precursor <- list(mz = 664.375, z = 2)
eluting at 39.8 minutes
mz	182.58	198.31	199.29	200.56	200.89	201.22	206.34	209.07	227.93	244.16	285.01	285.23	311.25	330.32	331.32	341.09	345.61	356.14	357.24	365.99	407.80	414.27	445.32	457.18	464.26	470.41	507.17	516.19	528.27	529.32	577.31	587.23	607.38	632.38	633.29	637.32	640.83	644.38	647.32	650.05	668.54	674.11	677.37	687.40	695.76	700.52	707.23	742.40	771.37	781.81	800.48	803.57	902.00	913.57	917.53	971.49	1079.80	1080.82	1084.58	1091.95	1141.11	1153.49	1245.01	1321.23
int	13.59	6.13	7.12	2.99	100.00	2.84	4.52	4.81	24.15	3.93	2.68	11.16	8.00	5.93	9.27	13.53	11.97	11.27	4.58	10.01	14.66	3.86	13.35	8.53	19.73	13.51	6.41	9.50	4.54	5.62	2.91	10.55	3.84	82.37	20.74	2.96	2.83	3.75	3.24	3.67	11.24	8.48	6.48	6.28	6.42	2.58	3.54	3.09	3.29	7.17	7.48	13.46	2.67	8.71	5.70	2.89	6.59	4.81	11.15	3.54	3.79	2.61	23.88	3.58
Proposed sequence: N(+0.98)ADIIITATGLPK (confidence 0.75)
Fragment ions:
244.16 → y2
357.24 → y3
414.27 → y4
528.27 → b5
687.40 → y7
742.40 → b7
800.48 → y8
913.57 → y9
971.49 → b10
1084.58 → b11

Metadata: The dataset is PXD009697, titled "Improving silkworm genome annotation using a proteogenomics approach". The sample analysed here came from Bombyx mori. Cleaved with trypsin. The spectra were recorded on LTQ Orbitrap.